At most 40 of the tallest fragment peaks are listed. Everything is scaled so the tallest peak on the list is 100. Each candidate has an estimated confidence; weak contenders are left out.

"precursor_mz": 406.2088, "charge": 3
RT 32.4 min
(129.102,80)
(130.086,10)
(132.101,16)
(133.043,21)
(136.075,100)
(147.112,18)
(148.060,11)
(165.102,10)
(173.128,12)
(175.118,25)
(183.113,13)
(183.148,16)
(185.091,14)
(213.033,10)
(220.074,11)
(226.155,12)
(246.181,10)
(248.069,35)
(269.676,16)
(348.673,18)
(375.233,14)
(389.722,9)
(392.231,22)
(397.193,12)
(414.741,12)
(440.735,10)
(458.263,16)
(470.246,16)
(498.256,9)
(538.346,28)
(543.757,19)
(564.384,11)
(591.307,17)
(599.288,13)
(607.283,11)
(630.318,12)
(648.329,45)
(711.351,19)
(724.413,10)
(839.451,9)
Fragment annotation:
132.101,y1
248.069,b2
599.288,y5-NH3
220.074,a2
133.043,C(cam) immonium
Leading candidate: SC(cam)KPKPIC(cam)NL
Estimated confidence: 0.30
Other possibilities: another sequence or form (confidence 0.70)
Measured neutral mass: 1215.605 Da

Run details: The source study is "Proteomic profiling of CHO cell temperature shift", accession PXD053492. The specimen is from Cricetulus griseus. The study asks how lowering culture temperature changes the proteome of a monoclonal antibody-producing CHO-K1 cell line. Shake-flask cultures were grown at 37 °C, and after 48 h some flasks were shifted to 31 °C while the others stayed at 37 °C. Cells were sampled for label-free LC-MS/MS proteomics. Conditions of this sample: strain: CHO-K1 (monoclonal antibody producing); material: cells; medium: SFM-II; treatment: temperature shift to 31 °C. Digestion protease: trypsin. These are HCD spectra acquired on Orbitrap Eclipse.